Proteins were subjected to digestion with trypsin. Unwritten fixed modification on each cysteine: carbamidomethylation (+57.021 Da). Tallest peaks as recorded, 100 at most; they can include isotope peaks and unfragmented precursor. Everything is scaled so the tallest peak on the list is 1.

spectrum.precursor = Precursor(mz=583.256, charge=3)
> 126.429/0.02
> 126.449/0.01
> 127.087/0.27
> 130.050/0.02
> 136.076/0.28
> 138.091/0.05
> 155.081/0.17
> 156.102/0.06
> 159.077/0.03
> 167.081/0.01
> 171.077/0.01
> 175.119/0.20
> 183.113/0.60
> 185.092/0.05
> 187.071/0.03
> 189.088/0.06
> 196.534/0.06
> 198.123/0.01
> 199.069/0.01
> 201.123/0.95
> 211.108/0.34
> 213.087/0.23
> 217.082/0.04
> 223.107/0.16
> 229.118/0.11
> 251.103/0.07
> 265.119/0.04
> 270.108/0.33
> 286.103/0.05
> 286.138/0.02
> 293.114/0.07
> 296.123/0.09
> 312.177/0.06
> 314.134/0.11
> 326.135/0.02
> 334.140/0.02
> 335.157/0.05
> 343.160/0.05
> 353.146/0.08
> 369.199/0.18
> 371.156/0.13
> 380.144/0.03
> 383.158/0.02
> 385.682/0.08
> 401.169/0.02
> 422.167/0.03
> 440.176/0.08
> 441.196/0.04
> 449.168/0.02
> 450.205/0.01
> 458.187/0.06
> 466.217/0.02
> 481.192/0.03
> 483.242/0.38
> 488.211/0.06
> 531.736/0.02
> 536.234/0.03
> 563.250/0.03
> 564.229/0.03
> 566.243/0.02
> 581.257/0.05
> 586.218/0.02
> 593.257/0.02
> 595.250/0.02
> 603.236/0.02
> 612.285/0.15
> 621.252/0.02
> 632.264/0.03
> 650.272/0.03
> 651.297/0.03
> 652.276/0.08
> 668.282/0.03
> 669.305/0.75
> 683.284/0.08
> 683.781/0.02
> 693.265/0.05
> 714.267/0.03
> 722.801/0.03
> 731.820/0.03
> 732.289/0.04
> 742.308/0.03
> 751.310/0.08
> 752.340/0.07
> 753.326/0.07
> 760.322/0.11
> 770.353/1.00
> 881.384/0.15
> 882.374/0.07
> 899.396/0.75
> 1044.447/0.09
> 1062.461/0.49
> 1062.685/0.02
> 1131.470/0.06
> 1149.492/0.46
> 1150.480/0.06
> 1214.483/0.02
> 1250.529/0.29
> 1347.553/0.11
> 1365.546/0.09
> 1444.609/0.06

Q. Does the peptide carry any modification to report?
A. None.

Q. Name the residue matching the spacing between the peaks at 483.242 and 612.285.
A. The interval measures 129.043 and matches glutamate (E), residue mass 129.043.

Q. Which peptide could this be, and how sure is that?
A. EVGPDTSYETGENGHR
Probability: 0.99

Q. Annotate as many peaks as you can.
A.
175.119	y(1)+
312.177	y(2)+
369.199	y(3)+
483.242	y(4)+
612.285	y(5)+
669.305	y(6)+
335.157	y(6)++
770.353	y(7)+
385.682	y(7)++
899.396	y(8)+
450.205	y(8)++
1062.461	y(9)+
531.736	y(9)++
1149.492	y(10)+
1250.529	y(11)+
683.284	y(12)++
731.820	y(13)++
488.211	y(13)+++
760.322	y(14)++
229.118	b(2)+
286.138	b(3)+
466.217	y(4)-NH3+
595.250	y(5)-NH3+
651.297	y(6)-H2O+
652.276	y(6)-NH3+
752.340	y(7)-H2O+
753.326	y(7)-NH3+
881.384	y(8)-H2O+
882.374	y(8)-NH3+
441.196	y(8)-H2O++
1044.447	y(9)-H2O+
1131.470	y(10)-H2O+
566.243	y(10)-H2O++
1347.553	y(12)-H2O+
1444.609	y(13)-H2O+
722.801	y(13)-H2O++
751.310	y(14)-H2O++
211.108	b(2)-H2O+
581.257	b(6)-H2O+
668.282	b(7)-H2O+
201.123	a(2)+
127.087	internal GP-CO
155.081	internal GP
159.077	internal TG
171.077	internal TS-H2O
185.092	internal PD-CO
187.071	internal GE
189.088	internal TS
199.069	internal DT-H2O
213.087	internal PD
217.082	internal DT
223.107	internal SY-CO
251.103	internal SY
265.119	internal YE-CO
270.108	internal GPD
293.114	internal YE
296.123	internal PDT-H2O
314.134	internal PDT
371.156	internal GPDT
380.144	internal SYE
401.169	internal PDTS
481.192	internal TSYE
564.229	internal PDTSY
136.076	Imm-Y
683.781	y(12)++ isotope